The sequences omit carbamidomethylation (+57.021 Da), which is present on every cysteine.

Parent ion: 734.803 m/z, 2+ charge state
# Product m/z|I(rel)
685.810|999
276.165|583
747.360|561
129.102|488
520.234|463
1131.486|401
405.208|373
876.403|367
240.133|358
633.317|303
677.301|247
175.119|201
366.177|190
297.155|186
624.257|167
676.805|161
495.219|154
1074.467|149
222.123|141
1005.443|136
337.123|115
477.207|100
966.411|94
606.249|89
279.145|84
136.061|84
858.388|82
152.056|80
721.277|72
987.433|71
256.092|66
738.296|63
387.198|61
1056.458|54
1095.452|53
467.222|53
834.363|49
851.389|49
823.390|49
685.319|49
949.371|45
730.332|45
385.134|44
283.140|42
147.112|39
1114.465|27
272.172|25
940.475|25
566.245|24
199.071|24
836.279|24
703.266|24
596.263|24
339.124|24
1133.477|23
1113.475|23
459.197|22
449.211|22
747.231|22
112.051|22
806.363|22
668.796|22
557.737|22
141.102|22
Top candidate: (-17.03)-QKGS(+79.97)EENLDETR (confidence 0.99)
Formula: C55H90N17O28P; Cleavages seen: 10 of 11; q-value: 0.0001; Protein's organism: Rattus norvegicus; Observed mass: 1467.591 Da; Residues whose order the peaks leave open: Q1-K2
Annotation: precursor-H3PO4++ 685.810, y2 276.165, y6 747.360, y4 520.234, y10-H3PO4 1131.486, y3 405.208, y7 876.403, b2 240.133, y5 633.317, y1 175.119, b4-H3PO4 366.177, b3 297.155, b6-H3PO4 624.257, b5-H3PO4 495.219, y9-H3PO4 1074.467, b2-H2O 222.123, y8 1005.443, b9-H3PO4 966.411, b3-H2O 279.145, y7-H2O 858.388, y8-H2O 987.433, b7-H3PO4 738.296, y3-H2O 387.198, b10-H3PO4 1095.452, b8-H3PO4 851.389, b8 949.371, y6-NH3 730.332, y10-H3PO4++ 566.245, b7 836.279

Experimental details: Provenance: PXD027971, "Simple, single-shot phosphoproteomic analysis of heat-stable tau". Organisms in this study: Macaca mulatta and Rattus norvegicus. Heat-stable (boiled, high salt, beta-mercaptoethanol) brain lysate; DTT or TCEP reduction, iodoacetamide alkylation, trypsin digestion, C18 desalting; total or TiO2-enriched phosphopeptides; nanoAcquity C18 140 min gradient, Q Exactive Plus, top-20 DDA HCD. Peptides were generated by digestion with trypsin.